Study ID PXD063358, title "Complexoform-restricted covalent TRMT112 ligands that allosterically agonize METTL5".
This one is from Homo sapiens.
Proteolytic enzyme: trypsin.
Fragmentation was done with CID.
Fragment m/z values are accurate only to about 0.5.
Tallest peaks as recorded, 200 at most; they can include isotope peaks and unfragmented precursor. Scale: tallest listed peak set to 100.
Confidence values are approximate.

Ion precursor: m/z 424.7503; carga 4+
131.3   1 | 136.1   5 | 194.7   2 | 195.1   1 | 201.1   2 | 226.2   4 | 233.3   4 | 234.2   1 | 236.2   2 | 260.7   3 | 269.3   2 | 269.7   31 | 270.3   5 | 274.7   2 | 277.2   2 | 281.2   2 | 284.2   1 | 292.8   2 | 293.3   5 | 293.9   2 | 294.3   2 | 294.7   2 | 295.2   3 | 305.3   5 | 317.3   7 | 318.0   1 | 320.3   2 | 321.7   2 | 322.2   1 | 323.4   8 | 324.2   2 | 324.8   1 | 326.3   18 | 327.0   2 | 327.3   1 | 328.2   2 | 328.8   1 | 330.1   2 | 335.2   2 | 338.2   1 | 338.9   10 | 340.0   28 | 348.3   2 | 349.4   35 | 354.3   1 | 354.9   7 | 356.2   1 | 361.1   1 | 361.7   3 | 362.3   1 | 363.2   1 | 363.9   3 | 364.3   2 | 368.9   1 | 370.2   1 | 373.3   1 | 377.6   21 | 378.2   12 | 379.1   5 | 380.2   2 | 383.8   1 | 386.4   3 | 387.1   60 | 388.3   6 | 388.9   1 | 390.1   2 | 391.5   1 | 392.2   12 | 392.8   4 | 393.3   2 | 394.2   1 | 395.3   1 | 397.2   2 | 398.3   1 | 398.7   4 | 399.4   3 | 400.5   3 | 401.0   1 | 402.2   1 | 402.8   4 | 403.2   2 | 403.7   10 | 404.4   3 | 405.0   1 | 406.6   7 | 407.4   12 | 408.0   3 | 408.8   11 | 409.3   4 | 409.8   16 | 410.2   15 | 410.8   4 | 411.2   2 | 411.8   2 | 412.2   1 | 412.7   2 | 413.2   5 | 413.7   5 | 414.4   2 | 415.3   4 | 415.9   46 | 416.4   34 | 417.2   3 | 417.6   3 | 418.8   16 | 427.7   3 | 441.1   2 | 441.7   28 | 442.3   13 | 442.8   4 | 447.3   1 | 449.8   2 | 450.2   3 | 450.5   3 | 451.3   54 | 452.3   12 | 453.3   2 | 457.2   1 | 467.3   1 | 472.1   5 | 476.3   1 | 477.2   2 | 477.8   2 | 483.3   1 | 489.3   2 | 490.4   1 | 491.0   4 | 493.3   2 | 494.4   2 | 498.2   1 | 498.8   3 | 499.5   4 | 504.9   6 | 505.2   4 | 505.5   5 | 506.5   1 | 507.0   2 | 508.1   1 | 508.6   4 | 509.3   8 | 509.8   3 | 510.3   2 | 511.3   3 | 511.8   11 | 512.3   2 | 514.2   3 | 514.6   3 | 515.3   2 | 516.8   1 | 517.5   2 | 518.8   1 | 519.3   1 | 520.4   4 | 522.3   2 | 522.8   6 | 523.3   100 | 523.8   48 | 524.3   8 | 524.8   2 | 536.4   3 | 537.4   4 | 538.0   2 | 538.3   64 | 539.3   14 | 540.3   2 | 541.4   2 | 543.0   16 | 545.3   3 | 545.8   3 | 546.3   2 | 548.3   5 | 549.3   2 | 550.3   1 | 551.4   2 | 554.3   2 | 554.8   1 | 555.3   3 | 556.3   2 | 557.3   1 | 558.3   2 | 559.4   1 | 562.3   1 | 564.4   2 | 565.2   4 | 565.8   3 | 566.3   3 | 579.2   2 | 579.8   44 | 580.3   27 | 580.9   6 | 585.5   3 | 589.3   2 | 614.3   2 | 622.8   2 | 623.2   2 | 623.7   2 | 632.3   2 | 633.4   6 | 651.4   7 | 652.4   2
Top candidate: [TMTpro]-FHGHVYLSK[TMTpro] [99%]
Elemental formula: C68[13C]14H124N16[15N]4O18 | Monoisotopic mass: 1694.9754 Da | Mass error: -1.9 ppm | Matched intensity: 40% | Cleavages seen: 5 of 8 | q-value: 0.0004 | Order taken from the database: F1-H4
Fragment ions: 451.3 is y1, 538.3 is y2, 269.7 is y2 2+, 326.3 is y3 2+, 392.2 is b4 2+, 441.7 is b5 2+, 523.3 is b6 2+, 349.4 is b6 3+, 579.8 is b7 2+, 387.1 is b7 3+, 415.9 is y8 3+ or b8 3+, 539.3 is y2 iso1